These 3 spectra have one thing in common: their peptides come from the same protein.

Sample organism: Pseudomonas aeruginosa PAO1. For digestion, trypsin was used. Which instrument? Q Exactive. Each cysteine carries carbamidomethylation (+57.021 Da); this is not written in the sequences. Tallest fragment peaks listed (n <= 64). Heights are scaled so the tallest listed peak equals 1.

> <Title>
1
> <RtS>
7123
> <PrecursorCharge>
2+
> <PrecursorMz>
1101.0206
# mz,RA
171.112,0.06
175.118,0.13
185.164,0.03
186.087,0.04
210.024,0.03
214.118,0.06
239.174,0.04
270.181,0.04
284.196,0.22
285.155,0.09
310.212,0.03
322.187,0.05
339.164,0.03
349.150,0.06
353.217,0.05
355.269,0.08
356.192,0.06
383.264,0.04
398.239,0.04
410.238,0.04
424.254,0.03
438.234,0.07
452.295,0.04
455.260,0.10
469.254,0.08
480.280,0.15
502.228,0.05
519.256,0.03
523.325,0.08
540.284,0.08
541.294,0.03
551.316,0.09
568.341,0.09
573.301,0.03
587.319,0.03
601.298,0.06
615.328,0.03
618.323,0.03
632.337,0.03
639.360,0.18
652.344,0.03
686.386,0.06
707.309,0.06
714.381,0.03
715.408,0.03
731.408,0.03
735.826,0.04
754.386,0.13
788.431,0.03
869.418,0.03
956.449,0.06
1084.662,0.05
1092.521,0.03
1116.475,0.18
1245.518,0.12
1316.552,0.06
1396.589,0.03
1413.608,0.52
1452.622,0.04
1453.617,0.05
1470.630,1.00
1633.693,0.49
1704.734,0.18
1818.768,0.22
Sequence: IGLVNAYGPAECSDDVAFFR
Probability correct: 99%
Peak assignments: b2 171.112 | y1 175.118 | internal NA 186.087 | internal VN 214.118 | internal GLV 270.181 | b3 284.196 | internal VNA 285.155 | y2 322.187 | internal NAY 349.150 | a4 355.269 | b4 383.264 | internal LVNA 398.239 | y3 469.254 | b5-NH3 480.280 | b6-NH3 551.316 | b6 568.341 | y5 639.360 | y12++ 707.309 | b7-NH3 714.381 | b7 731.408 | y6 754.386 | b8 788.431 | y7 869.418 | y8 956.449 | y9 1116.475 | y10 1245.518 | y11 1316.552 | y12-NH3 1396.589 | y12 1413.608 | y13-H2O 1452.622 | y13-H2O isotope 1453.617 | y13 1470.630 | y14 1633.693 | y15 1704.734 | y16 1818.768

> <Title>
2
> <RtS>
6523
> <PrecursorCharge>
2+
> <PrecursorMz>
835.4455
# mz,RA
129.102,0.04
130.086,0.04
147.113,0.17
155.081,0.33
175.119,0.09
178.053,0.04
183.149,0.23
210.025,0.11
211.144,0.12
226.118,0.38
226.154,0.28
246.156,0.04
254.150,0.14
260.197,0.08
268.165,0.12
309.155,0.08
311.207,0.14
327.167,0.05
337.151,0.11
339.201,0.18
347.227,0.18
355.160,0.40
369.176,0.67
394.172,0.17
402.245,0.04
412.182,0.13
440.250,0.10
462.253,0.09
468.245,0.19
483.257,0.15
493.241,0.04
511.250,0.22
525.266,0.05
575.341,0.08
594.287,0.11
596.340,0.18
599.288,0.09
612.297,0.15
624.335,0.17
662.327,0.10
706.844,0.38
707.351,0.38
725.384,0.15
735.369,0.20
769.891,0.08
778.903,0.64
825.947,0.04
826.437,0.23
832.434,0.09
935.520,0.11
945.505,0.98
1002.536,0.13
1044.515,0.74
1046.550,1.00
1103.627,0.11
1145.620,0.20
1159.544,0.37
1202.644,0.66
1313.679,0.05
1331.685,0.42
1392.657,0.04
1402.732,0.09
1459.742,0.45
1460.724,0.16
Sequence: LPGAEGVTPICLDSLK
Probability correct: 99%
Peak assignments: y1-H2O 129.102 | y1-NH3 130.086 | y1 147.113 | internal PG 155.081 | a2 183.149 | b2 211.144 | internal PGA 226.118 | y2 260.197 | b3 268.165 | a4 311.207 | b4 339.201 | y3 347.227 | internal PGAE 355.160 | internal PGAEG 412.182 | a5 440.250 | y4 462.253 | b5 468.245 | internal PGAEGV 511.250 | b6 525.266 | y5 575.341 | a7 596.340 | internal PICLD 599.288 | b7 624.335 | b8 725.384 | y6 735.369 | y15-H2O++ 769.891 | y15++ 778.903 | prec-H2O++ 826.437 | b10 935.520 | y8 945.505 | y9 1046.550 | y10 1145.620 | y11 1202.644 | y12-H2O 1313.679 | y12 1331.685 | y13 1402.732 | y14 1459.742

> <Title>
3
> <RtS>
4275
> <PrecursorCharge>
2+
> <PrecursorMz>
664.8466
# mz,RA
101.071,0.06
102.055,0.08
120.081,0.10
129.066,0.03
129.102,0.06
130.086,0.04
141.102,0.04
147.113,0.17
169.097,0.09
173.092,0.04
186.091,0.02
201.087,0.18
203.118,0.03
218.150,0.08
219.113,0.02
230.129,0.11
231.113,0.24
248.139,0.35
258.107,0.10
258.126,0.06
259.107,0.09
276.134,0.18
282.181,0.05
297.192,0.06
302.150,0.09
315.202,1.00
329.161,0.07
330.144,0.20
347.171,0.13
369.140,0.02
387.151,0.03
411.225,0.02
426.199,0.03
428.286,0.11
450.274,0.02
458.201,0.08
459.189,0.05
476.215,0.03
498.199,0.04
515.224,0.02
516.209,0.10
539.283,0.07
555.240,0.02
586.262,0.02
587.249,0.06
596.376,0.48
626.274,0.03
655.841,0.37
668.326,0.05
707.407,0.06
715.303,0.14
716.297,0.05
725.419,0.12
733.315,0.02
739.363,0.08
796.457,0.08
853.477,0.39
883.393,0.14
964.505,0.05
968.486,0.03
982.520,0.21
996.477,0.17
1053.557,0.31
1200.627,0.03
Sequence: QFAEGAEPALPAK
Probability correct: 99%
Peak assignments: a1 101.071 | E immonium 102.055 | F immonium 120.081 | internal GA 129.066 | y1-H2O 129.102 | y1-NH3 130.086 | internal PA-CO 141.102 | y1 147.113 | internal PA 169.097 | internal AE-CO 173.092 | internal AE 201.087 | y2 218.150 | internal FA 219.113 | a2 248.139 | internal AEG 258.107 | b2-H2O 258.126 | b2-NH3 259.107 | b2 276.134 | internal PAL 282.181 | y3-H2O 297.192 | y3 315.202 | b3-H2O 329.161 | b3-NH3 330.144 | b3 347.171 | internal EGAE 387.151 | internal EPAL 411.225 | y4 428.286 | internal PALPA 450.274 | b4-H2O 458.201 | b4-NH3 459.189 | b4 476.215 | b5-H2O 515.224 | b5-NH3 516.209 | b6-H2O 586.262 | b6-NH3 587.249 | y6 596.376 | prec-H2O++ 655.841 | y7-H2O 707.407 | b7-H2O 715.303 | y7 725.419 | b7 733.315 | y8 796.457 | y9 853.477 | b9-H2O 883.393 | y10-H2O 964.505 | y10 982.520 | b10-H2O 996.477 | y11 1053.557 | y12 1200.627

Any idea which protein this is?
PvdL (pvdL, Q9I157).